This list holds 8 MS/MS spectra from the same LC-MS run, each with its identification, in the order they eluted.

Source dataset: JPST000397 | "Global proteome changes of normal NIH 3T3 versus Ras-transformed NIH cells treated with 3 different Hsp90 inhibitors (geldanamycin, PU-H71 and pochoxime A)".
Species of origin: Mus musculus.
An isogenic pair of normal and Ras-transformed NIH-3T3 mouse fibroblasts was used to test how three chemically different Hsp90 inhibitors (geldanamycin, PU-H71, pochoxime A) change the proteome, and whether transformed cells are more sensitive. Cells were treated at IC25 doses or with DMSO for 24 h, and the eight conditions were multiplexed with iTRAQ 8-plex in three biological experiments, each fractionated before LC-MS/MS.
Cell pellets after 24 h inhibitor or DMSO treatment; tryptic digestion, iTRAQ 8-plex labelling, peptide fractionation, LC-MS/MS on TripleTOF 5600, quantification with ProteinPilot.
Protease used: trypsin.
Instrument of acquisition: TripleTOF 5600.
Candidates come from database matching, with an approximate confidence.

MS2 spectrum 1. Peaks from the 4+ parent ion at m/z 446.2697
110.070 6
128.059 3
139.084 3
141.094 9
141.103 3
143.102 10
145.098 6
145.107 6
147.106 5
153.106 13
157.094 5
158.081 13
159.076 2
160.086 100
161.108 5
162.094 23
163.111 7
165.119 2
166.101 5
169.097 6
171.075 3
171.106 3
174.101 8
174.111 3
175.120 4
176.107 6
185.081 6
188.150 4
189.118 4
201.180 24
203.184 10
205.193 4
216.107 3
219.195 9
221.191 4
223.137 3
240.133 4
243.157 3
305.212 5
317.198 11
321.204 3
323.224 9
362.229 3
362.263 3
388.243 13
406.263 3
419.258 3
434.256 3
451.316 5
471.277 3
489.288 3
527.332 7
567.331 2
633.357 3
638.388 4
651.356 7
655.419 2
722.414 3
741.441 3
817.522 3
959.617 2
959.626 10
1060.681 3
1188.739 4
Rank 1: [iTRAQ8plex]-TTSGATPAAIRK[iTRAQ8plex]
How sure: high, 90%
Molecular formula: C63[13C]14H136N22[15N]2O23 | Share of listed intensity explained: 10% | Bonds covered: 7 of 11
Marked peaks: y(1)+ = 451.316, y(6)+ = 959.626, y(7)+ = 1060.681, y(9)+ = 1188.739, y(10)++ = 638.388, b(1)+ = 406.263, b(4)+ = 651.356, b(2)-H2O+ = 489.288, b(4)-H2O+ = 633.357, cleaved tag = 305.212

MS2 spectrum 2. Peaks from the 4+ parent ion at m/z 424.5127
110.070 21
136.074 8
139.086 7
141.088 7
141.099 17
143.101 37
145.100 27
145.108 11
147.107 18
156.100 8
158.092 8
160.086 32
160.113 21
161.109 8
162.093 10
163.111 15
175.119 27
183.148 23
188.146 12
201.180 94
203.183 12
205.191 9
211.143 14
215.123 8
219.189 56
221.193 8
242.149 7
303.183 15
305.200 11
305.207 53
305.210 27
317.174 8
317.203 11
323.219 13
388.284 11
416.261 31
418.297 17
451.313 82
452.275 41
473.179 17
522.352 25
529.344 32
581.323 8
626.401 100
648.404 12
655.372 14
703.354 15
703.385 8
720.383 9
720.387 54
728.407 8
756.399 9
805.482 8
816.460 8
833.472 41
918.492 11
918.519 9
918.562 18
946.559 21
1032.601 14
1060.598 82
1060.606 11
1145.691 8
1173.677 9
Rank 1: [iTRAQ8plex]-SGRDLINLAK[iTRAQ8plex]
How sure: very high, 99%
Molecular formula: C60[13C]14H131N21[15N]2O21 | Share of listed intensity explained: 27% | Bonds covered: 8 of 9
Marked peaks: y(1)+ = 451.313, y(2)+ = 522.352, y(8)+++ = 416.261, b(3)++ = 303.183, b(4)+ = 720.387, b(5)+ = 833.472, b(6)+ = 946.559, b(7)+ = 1060.606, b(8)+ = 1173.677, b(4)-NH3+ = 703.354, a(5)+ = 805.482, a(6)+ = 918.562, a(7)+ = 1032.601, a(8)+ = 1145.691, cleaved tag = 305.210

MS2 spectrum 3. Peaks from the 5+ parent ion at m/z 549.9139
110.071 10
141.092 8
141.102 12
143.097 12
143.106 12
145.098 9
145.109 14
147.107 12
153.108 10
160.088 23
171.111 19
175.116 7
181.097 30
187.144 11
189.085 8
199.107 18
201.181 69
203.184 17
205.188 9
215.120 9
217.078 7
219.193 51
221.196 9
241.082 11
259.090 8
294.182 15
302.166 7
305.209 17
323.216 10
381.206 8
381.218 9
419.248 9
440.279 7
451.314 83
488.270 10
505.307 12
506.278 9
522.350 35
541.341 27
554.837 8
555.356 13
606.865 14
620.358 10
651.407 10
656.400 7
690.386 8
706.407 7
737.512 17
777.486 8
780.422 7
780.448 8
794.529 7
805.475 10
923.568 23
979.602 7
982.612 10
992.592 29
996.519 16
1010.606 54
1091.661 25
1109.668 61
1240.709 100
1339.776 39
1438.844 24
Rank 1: [iTRAQ8plex]-K[iTRAQ8plex]GESVMVVPTLSEEEAK[iTRAQ8plex]
How sure: very high, 99%
Molecular formula: C99[13C]21H205N28[15N]3O38S | Share of listed intensity explained: 55% | Bonds covered: 12 of 16
Marked peaks: y(1)+ = 451.314, y(2)+ = 522.350, y(4)+ = 780.448, y(6)+ = 996.519, b(1)+ = 737.512, b(2)+ = 794.529, b(3)+ = 923.568, b(4)+ = 1010.606, b(5)+ = 1109.668, b(6)+ = 1240.709, b(7)+ = 1339.776, b(8)+ = 1438.844, b(4)-H2O+ = 992.592, b(5)-H2O+ = 1091.661, a(4)+ = 982.612, internal PT-CO = 171.111, internal PT-H2O = 181.097, internal ES-CO = 189.085, internal PT = 199.107, internal ES = 217.078, internal EE-H2O = 241.082, internal EE = 259.090, internal TLS = 302.166, cleaved tag = 305.209

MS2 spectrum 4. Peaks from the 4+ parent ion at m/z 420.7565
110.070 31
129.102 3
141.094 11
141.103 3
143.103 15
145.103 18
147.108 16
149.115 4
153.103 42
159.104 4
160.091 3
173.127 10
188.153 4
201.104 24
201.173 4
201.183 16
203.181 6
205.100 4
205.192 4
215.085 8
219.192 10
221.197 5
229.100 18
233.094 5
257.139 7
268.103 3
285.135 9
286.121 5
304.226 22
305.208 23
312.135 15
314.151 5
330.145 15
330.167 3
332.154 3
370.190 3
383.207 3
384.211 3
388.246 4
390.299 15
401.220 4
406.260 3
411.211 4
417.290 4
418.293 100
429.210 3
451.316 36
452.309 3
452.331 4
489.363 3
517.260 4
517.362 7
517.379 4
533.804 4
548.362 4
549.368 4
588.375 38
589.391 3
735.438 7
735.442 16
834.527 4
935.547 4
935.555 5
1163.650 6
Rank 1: [iTRAQ8plex]-LVPMTVFHK[iTRAQ8plex]
How sure: very high, 99%
Molecular formula: C65[13C]14H130N18[15N]2O17S | Share of listed intensity explained: 43% | Bonds covered: 7 of 8
Marked peaks: y(1)+ = 451.316, y(2)+ = 588.375, y(3)+ = 735.442, y(5)+ = 935.555, y(6)++ = 533.804, y(7)+ = 1163.650, b(1)+ = 418.293, b(2)+ = 517.362, a(1)+ = 390.299, a(2)+ = 489.363, internal PMT-H2O = 312.135, internal PMT = 330.145, H immonium = 110.070

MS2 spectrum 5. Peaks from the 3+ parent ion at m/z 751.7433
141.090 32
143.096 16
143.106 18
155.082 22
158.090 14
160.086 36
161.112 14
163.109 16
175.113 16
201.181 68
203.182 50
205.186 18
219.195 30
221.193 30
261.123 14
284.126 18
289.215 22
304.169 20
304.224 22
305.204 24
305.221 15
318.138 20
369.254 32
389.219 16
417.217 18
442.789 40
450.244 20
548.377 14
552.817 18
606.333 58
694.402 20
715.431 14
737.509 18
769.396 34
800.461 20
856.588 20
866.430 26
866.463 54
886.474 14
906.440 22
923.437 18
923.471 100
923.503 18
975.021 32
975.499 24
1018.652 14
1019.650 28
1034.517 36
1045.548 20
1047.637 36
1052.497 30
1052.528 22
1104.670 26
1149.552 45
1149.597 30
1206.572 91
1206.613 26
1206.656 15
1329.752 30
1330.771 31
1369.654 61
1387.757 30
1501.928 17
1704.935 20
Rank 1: [iTRAQ8plex]-K[iTRAQ8plex]FYGPEGPYGVFAGR
How sure: very high, 99%
Molecular formula: C93[13C]14H157N25[15N]2O26 | Share of listed intensity explained: 50% | Bonds covered: 11 of 14
Marked peaks: y(4)+ = 450.244, y(6)+ = 606.333, y(7)+ = 769.396, y(8)+ = 866.463, y(9)+ = 923.471, y(10)+ = 1052.528, y(11)+ = 1149.552, y(12)+ = 1206.572, y(13)+ = 1369.654, b(1)+ = 737.509, b(1)++ = 369.254, b(2)++ = 442.789, b(3)+ = 1047.637, b(4)+ = 1104.670, b(6)+ = 1330.771, b(7)+ = 1387.757, b(7)++ = 694.402, b(10)+ = 1704.935, y(1)-NH3+ = 158.090, y(9)-NH3+ = 906.440, y(10)-H2O+ = 1034.517, a(2)+ = 856.588, a(3)+ = 1019.650, internal GP = 155.082, internal PY = 261.123

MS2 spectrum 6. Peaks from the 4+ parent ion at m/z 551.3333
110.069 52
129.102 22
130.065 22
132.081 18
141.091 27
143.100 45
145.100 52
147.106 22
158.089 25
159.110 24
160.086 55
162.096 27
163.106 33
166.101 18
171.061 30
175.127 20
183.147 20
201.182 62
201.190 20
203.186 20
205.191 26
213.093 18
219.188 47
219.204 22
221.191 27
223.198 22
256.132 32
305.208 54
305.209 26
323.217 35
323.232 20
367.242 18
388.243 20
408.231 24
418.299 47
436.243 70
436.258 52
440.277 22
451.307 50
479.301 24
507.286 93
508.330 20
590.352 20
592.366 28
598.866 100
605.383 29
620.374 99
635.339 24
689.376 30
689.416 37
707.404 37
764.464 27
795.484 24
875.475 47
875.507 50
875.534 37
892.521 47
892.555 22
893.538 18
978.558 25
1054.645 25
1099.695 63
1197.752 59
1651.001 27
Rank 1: [iTRAQ8plex]-MAISVSLPPLRQPGK[iTRAQ8plex]
How sure: very high, 99%
Molecular formula: C85[13C]14H172N26[15N]2O25S | Share of listed intensity explained: 33% | Bonds covered: 9 of 14
Marked peaks: y(1)+ = 451.307, y(2)+ = 508.330, y(3)+ = 605.383, y(7)+ = 1099.695, y(8)++ = 598.866, b(1)+ = 436.258, b(2)+ = 507.286, b(3)+ = 620.374, b(4)+ = 707.404, y(8)-NH3++ = 590.352, y(14)-NH3++ = 875.534, b(6)-H2O+ = 875.507, a(2)+ = 479.301, a(3)+ = 592.366, internal PLR = 367.242, cleaved tag = 305.209

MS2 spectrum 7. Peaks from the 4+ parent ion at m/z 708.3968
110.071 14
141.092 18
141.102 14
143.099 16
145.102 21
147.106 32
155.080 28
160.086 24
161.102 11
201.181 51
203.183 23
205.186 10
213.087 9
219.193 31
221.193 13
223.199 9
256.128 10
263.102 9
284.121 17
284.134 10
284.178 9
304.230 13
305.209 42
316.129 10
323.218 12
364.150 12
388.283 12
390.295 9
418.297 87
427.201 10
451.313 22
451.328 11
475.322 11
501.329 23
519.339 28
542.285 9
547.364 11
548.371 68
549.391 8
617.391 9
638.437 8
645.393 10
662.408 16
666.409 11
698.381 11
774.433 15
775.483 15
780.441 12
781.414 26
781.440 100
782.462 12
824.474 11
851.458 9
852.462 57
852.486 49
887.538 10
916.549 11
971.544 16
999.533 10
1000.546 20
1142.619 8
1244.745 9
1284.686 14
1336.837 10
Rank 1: [iTRAQ8plex]-ITFDAFPGEPDK[iTRAQ8plex]ELNPK[iTRAQ8plex]
How sure: very high, 99%
Molecular formula: C109[13C]21H204N29[15N]3O37 | Share of listed intensity explained: 44% | Bonds covered: 11 of 16
Marked peaks: y(1)+ = 451.313, y(2)+ = 548.371, y(3)+ = 662.408, y(4)+ = 775.483, y(6)+ = 1336.837, b(1)+ = 418.297, b(2)+ = 519.339, b(3)+ = 666.409, b(4)+ = 781.440, b(5)+ = 852.486, b(6)+ = 999.533, y(3)-NH3+ = 645.393, b(2)-H2O+ = 501.329, a(1)+ = 390.295, a(5)+ = 824.474, a(6)+ = 971.544, internal PGE = 284.121, internal TFD = 364.150, cleaved tag = 305.209

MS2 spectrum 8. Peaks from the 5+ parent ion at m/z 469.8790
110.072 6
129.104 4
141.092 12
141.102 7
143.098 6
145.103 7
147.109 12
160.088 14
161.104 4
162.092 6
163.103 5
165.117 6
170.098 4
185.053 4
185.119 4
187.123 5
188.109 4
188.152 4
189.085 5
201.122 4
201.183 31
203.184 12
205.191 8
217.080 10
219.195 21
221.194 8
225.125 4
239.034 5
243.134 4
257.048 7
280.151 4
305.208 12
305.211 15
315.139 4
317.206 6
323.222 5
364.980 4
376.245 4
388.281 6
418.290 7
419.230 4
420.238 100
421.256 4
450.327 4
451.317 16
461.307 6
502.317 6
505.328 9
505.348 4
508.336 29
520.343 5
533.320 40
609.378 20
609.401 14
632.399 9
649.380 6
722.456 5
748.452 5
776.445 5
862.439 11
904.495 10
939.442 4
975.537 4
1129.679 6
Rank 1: [iTRAQ8plex]-DLVDDLK[iTRAQ8plex]SELTGK[iTRAQ8plex]
How sure: very high, 99%
Molecular formula: C82[13C]21H177N24[15N]3O33 | Share of listed intensity explained: 44% | Bonds covered: 9 of 12
Marked peaks: y(1)+ = 451.317, y(2)+ = 508.336, y(3)+ = 609.378, y(4)+ = 722.456, b(1)+ = 420.238, b(2)+ = 533.320, b(3)+ = 632.399, b(5)+ = 862.439, b(6)+ = 975.537, a(2)+ = 505.328, internal K[iTRAQ8plex]SE = 649.380, internal DLK[iTRAQ8plex]S = 748.452, internal DDLK[iTRAQ8plex] = 776.445, cleaved tag = 305.211